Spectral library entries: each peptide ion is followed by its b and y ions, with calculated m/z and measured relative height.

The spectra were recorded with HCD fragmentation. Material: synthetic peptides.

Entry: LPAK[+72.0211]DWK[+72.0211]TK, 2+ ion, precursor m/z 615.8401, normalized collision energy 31
    [147.1128,24] y1
    [211.1441,10] b2
    [248.1605,10] y2
    [282.1812,3] b3
    [299.1658,1] b5^2+
    [448.2766,5] y3
    [475.2531,3] y6^2+
    [482.2973,2] b4
    [510.7717,4] y7^2+
    [542.7873,1] b8^2+
    [559.2980,100] y8^2+
    [634.3559,8] y4
    [749.3828,13] y5
    [783.4036,1] b6
    [949.4989,13] y6
    [983.5197,3] b7
    [1020.5360,22] y7
    [1117.5887,9] y8

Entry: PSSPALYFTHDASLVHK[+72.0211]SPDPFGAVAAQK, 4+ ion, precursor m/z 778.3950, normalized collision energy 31
    [147.1128,41] y1
    [185.0921,51] b2
    [272.1241,19] b3
    [294.1792,8] y6^2+
    [346.2085,17] y3
    [396.2242,6] y8^2+
    [417.2456,23] y4
    [440.2140,14] b5
    [502.2640,1] y10^2+
    [516.3140,11] y5
    [553.2980,6] b6
    [575.2861,16] b16^3+
    [587.3511,2] y6
    [594.3064,6] y12^2+
    [608.7853,7] b11^2+
    [632.3389,2] y18^3+
    [644.3038,26] b12^2+
    [644.3726,9] y7
    [671.0022,33] b18^3+
    [703.3531,20] b19^3+
    [716.3614,29] b7
    [716.3675,29] y20^3+
    [741.6954,12] b20^3+
    [744.3619,19] b14^2+
    [762.8939,16] y14^2+
    [791.4410,13] y8
    [842.0763,19] b23^3+
    [853.4273,5] y23^3+
    [862.4255,28] b16^2+
    [863.4298,6] b8
    [888.4938,100] y9
    [914.8010,9] y25^3+
    [947.1520,47] y26^3+
    [948.0047,1] y18^2+
    [976.1627,6] y27^3+
    [1005.9996,6] b18^2+
    [1074.0476,3] y20^2+
    [1100.5735,24] y11
    [1101.5364,52] b10
    [1124.5715,5] y21^2+
    [1187.6055,41] y12
    [1279.6373,3] y23^2+
    [1387.7216,20] y13
    [1586.7849,5] b15
    [1823.9650,5] y17

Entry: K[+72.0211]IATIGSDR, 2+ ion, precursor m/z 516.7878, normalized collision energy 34
    [175.1190,23] y1
    [290.1459,1] y2
    [314.2074,13] b2
    [377.1779,1] y3
    [385.2445,7] b3
    [434.1994,17] y4
    [486.2922,2] b4
    [547.2834,11] y5
    [648.3311,23] y6
    [719.3682,100] y7
    [832.4523,16] y8

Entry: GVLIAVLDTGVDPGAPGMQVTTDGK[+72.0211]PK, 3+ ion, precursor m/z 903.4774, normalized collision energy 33
    [147.1128,16] y1
    [157.0972,17] b2
    [244.1656,56] y2
    [270.1812,45] b3
    [383.2653,12] b4
    [444.2816,4] y3
    [454.3024,25] b5
    [501.3031,29] y4
    [553.3708,42] b6
    [616.3301,10] y5
    [665.8372,90] y12^2+
    [666.4549,10] b7
    [717.3777,17] y6
    [778.3929,24] y15^2+
    [781.4818,4] b8
    [818.4254,81] y7
    [882.5295,4] b9
    [917.4938,51] y8
    [1038.6194,4] b11
    [1045.5524,31] y9
    [1153.6464,5] b12
    [1176.5929,12] y10
    [1233.6144,16] y11
    [1330.6671,100] y12
    [1378.7577,7] b15
    [1555.7784,26] y15
    [1670.8054,6] y16

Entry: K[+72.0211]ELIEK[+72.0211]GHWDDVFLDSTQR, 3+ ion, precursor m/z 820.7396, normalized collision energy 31
    [175.1190,52] y1
    [246.1323,3] y4^2+
    [303.1775,8] y2
    [330.1660,84] b2
    [360.1878,17] y6^2+
    [404.2252,12] y3
    [443.2500,100] b3
    [491.2572,58] y4
    [540.2902,2] b8^2+
    [540.7697,9] y9^2+
    [556.3341,10] b4
    [598.2831,7] y10^2+
    [606.2842,40] y5
    [690.8433,5] b10^2+
    [719.3682,27] y6
    [748.3568,14] b11^2+
    [759.8522,11] y12^2+
    [788.3630,16] y13^2+
    [866.4366,34] y7
    [888.4210,72] y14^2+
    [942.5142,7] b7
    [952.9423,35] y15^2+
    [965.5051,6] y8
    [985.4807,1] b15^2+
    [1009.4843,34] y16^2+
    [1066.0264,81] y17^2+
    [1079.5731,5] b8
    [1080.5320,25] y9
    [1130.5476,23] y18^2+
    [1143.5499,4] b18^2+
    [1195.5590,20] y10
    [1381.6383,25] y11
    [1518.6971,2] y12
    [1575.7186,3] y13

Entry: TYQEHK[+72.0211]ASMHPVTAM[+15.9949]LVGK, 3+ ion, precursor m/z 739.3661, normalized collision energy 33
    [147.1128,43] y1
    [204.1343,100] y2
    [265.1183,29] b2
    [303.2027,31] y3
    [393.1768,16] b3
    [416.2867,10] y4
    [466.2677,52] y9^2+
    [522.2195,10] b4
    [563.3221,9] y5
    [634.3593,17] y6
    [643.2852,44] b10^2+
    [659.2784,17] b5
    [679.3520,8] y13^2+
    [691.8115,10] b11^2+
    [735.4069,43] y7
    [741.3457,8] b12^2+
    [779.4100,24] y14^2+
    [791.8696,16] b13^2+
    [827.3881,41] b14^2+
    [834.4753,13] y8
    [847.9395,19] y15^2+
    [859.3945,32] b6
    [900.9058,79] b15^2+
    [912.4608,18] y16^2+
    [930.4316,35] b7
    [931.5281,95] y9
    [957.4479,33] b16^2+
    [976.4901,7] y17^2+
    [1017.4636,39] b8
    [1068.5870,9] y10
    [1148.5040,49] b9
    [1285.5630,40] b10

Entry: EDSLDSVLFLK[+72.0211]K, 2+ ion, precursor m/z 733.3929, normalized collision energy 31
    [147.1128,62] y1
    [245.0768,43] b2
    [332.1089,59] b3
    [347.2289,58] y2
    [445.1929,8] b4
    [460.3130,60] y3
    [560.2198,1] b5
    [607.3813,69] y4
    [611.3581,1] y10^2+
    [660.3401,8] b11^2+
    [720.4655,100] y5
    [746.3203,22] b7
    [819.5339,22] y6
    [859.4044,4] b8
    [906.5659,64] y7
    [1006.4728,3] b9
    [1021.5928,77] y8
    [1134.6769,9] y9
    [1221.7089,13] y10

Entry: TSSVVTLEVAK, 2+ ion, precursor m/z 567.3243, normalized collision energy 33
    [147.1128,56] y1
    [189.0870,33] b2
    [218.1499,14] y2
    [276.1190,9] b3
    [317.2183,21] y3
    [375.1874,5] b4
    [380.2342,2] y7^2+
    [446.2609,16] y4
    [474.2558,2] b5
    [559.3450,22] y5
    [660.3926,79] y6
    [759.4611,100] y7
    [858.5295,27] y8
    [945.5615,60] y9
    [987.5357,6] b10
    [1032.5935,8] y10

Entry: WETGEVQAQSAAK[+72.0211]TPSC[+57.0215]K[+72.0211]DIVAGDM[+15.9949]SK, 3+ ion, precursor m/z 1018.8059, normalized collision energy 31
    [147.1128,10] y1
    [191.0938,1] y3^2+
    [234.1448,15] y2
    [316.1292,28] b2
    [381.1802,21] y3
    [417.1768,15] b3
    [474.1983,6] b4
    [496.2072,14] y4
    [553.2286,80] y5
    [603.2409,20] b5
    [624.2657,100] y6
    [702.3093,17] b6
    [723.3342,72] y7
    [729.8466,1] b13^2+
    [748.3420,1] y13^2+
    [780.3704,3] b14^2+
    [830.3679,32] b7
    [836.4182,15] y8
    [872.4128,27] b16^2+
    [901.4050,19] b8
    [951.4452,31] y9
    [1029.4636,20] b9
    [1077.5063,1] y19^2+
    [1109.9996,1] b19^2+
    [1116.4956,6] b10
    [1151.5613,15] y10
    [1166.5417,1] b20^2+
    [1187.5327,7] b11
    [1258.5698,26] b12
    [1291.1096,5] y23^2+
    [1370.1442,1] y25^2+
    [1458.6859,11] b13
    [1559.7336,7] b14